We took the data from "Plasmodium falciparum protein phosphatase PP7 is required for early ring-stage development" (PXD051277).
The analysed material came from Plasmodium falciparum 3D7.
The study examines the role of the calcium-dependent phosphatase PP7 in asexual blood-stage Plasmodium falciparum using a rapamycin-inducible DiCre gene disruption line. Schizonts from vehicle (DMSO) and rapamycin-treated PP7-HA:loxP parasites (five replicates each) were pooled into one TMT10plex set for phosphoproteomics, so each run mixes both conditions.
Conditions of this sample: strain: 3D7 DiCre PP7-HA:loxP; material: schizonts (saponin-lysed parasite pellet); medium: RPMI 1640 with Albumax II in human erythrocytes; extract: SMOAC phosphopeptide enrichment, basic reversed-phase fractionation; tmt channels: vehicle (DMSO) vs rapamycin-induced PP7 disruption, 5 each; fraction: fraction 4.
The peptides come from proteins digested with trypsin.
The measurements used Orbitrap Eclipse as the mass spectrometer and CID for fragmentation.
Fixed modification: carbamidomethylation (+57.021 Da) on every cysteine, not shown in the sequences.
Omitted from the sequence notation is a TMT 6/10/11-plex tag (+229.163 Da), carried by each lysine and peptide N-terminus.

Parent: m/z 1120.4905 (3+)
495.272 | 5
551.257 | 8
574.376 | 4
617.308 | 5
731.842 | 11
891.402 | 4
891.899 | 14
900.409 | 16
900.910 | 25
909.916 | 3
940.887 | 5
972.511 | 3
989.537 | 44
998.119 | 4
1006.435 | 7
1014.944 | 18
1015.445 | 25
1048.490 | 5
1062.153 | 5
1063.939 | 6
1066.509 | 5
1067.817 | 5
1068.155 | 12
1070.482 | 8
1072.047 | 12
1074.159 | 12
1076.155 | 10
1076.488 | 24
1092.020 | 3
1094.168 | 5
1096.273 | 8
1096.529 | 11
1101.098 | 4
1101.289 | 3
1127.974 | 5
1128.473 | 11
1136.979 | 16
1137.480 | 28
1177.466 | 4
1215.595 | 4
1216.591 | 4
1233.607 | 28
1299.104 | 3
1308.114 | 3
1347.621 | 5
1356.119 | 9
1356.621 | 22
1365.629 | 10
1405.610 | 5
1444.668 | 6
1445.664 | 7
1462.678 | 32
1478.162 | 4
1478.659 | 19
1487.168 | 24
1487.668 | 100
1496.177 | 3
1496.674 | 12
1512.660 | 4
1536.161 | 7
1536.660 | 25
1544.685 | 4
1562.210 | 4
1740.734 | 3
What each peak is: {"551.257": "y4", "1063.939": "y16^2", "989.537": "b6", "495.272": "b6^2", "1233.607": "b8 +ED", "617.308": "b8^2", "1462.678": "b10 +ND", "731.842": "b10^2", "1536.161": "b22^2", "900.409": "y14-H3PO4^2", "940.887": "y14-NH3^2", "1014.944": "y16-H3PO4^2", "1136.979": "y18-H3PO4^2", "972.511": "b6-NH3", "1215.595": "b8-H2O", "1216.591": "b8-NH3", "1444.668": "b10-H2O", "1445.664": "b10-NH3", "1356.119": "b20-H3PO4^2", "1487.168": "b22-H3PO4^2", "900.910": "y14-H3PO4^2 isotope", "1015.445": "y16-H3PO4^2 isotope", "1137.480": "y18-H3PO4^2 isotope", "1356.621": "b20-H3PO4^2 isotope"}
Match: NIRNFDEDNDQQYNVS(ph)FERDFDNR (prob. 90%)
PTMs: phosphorylation on S16
Theoretical neutral mass: 3358.4479 Da
Matched intensity: 48%
Protein match: GYF domain-containing protein (PF3D7_0604500, C6KSP3)